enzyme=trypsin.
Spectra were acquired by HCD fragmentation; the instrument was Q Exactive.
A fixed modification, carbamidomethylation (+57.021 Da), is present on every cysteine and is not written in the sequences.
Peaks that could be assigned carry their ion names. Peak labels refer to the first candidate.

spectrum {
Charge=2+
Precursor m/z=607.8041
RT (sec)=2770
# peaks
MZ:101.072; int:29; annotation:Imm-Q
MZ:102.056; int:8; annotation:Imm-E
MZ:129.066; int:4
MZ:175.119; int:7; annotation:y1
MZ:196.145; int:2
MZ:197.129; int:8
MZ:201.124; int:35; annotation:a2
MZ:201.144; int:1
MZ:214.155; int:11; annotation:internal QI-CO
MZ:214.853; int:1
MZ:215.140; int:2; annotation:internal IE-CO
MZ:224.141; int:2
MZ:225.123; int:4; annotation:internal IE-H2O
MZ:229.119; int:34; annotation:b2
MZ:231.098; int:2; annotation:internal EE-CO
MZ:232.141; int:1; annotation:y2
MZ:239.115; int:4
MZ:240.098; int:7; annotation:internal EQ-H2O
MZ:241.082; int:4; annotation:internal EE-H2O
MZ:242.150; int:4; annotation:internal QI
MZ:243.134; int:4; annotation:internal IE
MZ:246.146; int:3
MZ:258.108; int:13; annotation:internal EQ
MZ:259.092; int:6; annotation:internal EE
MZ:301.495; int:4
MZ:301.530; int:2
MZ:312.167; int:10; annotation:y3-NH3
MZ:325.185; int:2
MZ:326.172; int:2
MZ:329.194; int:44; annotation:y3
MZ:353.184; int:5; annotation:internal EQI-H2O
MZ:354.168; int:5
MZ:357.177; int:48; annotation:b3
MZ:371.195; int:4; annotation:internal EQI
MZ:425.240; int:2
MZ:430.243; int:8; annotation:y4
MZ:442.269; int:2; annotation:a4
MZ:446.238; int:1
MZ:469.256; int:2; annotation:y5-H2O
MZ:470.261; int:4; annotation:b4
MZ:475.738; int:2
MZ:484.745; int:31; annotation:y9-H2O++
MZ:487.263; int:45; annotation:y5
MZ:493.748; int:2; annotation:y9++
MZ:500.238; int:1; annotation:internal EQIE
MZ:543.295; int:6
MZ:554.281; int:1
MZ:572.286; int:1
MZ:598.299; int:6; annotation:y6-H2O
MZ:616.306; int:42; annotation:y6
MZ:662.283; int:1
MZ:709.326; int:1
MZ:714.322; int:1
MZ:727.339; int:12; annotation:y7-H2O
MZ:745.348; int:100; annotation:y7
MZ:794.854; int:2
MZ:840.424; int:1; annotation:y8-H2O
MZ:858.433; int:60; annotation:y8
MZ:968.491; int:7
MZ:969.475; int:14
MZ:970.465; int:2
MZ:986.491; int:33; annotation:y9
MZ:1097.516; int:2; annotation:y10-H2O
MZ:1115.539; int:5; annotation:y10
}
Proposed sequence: VEQIEEGTPGR
Estimated confidence: 99%
Elemental formula: C50H83N15O20; Calculated monoisotopic mass: 1213.5939 Da; Error: -0.2 ppm; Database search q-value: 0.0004; Measured neutral mass: 1213.594 Da; Residues the ladder does not order: none